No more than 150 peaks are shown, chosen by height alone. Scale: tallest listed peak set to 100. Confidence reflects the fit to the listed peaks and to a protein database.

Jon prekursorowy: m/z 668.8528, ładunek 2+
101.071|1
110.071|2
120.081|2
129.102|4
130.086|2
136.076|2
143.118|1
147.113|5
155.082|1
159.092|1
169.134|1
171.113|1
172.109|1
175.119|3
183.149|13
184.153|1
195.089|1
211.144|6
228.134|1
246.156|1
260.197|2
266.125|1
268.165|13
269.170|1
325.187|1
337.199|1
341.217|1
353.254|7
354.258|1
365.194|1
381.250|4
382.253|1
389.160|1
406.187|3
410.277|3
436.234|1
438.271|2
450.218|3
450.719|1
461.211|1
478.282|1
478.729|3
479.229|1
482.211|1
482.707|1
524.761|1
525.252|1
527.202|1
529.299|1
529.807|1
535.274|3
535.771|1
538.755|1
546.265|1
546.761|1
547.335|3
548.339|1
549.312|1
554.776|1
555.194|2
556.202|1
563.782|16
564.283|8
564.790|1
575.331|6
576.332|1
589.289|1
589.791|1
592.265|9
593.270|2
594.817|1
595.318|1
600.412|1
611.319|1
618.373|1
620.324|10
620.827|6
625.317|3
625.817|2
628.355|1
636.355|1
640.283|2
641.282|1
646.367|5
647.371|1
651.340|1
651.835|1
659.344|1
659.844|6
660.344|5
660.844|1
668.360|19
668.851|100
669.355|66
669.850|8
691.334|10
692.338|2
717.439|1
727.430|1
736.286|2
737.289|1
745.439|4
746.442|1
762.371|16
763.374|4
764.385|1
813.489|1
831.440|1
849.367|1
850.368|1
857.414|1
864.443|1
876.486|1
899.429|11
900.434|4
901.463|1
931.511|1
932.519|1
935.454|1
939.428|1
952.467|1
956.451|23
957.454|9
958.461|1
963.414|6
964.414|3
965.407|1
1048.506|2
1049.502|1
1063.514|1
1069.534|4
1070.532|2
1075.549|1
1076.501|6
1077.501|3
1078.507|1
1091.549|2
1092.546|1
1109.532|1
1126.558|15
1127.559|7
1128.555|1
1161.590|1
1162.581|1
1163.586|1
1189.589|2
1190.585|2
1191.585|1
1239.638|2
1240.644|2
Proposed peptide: PLGLGHAVWC[+57.0215]AR
Assignment confidence: 0.99
PTMs: carbamidomethylation on C10 | Bonds covered: 11 of 11
Matched peaks:
| m/z | ion |
|---|---|
| 110.071 | Imm-H |
| 143.118 | int LG-CO |
| 159.092 | Imm-W |
| 171.113 | int LG |
| 175.119 | y1 |
| 183.149 | a2 |
| 184.153 | a2 M+1 |
| 195.089 | int GH |
| 211.144 | b2 |
| 228.134 | int GLG |
| 246.156 | y2 |
| 266.125 | int GHA |
| 268.165 | b3 |
| 269.170 | b3 M+1 |
| 341.217 | int LGLG |
| 353.254 | a4 |
| 354.258 | a4 M+1 |
| 365.194 | int GLGH |
| 381.250 | b4 |
| 382.253 | b4 M+1 |
| 389.160 | y3-NH3 |
| 406.187 | y3 |
| 410.277 | a5 |
| 438.271 | b5 |
| 450.218 | y7++ |
| 450.719 | y7++ M+1 |
| 478.729 | y8++ |
| 479.229 | y8++ M+1 |
| 535.274 | y9++ |
| 535.771 | y9++ M+1 |
| 547.335 | a6 |
| 548.339 | a6 M+1 |
| 563.782 | y10++ |
| 564.283 | y10++ M+1 |
| 564.790 | y10++ M+2 |
| 575.331 | b6 |
| 576.332 | b6 M+1 |
| 592.265 | y4 |
| 593.270 | y4 M+1 |
| 618.373 | a7 |
| 620.324 | y11++ |
| 620.827 | y11++ M+1 |
| 628.355 | b7-H2O |
| 646.367 | b7 |
| 647.371 | b7 M+1 |
| 659.844 | p-H2O++ |
| 660.344 | p-H2O++ M+1 |
| 660.844 | p-H2O++ M+2 |
| 668.851 | p++ |
| 669.355 | p++ M+1 |
| 669.850 | p++ M+2 |
| 691.334 | y5 |
| 692.338 | y5 M+1 |
| 717.439 | a8 |
| 727.430 | b8-H2O |
| 745.439 | b8 |
| 746.442 | b8 M+1 |
| 762.371 | y6 |
| 763.374 | y6 M+1 |
| 899.429 | y7 |
| 900.434 | y7 M+1 |
| 931.511 | b9 |
| 932.519 | b9 M+1 |
| 939.428 | y8-NH3 |
| 956.451 | y8 |
| 957.454 | y8 M+1 |
| 958.461 | y8 M+2 |
| 1069.534 | y9 |
| 1070.532 | y9 M+1 |
| 1091.549 | b10 |
| 1092.546 | b10 M+1 |
| 1109.532 | y10-NH3 |
| 1126.558 | y10 |
| 1127.559 | y10 M+1 |
| 1128.555 | y10 M+2 |
| 1162.581 | b11 |
| 1163.586 | b11 M+1 |
| 1239.638 | y11 |
| 1240.644 | y11 M+1 |

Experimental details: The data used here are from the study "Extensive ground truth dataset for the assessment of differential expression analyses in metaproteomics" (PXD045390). Peptides were generated by digestion with trypsin. Data were collected with HCD fragmentation on Orbitrap Exploris 480.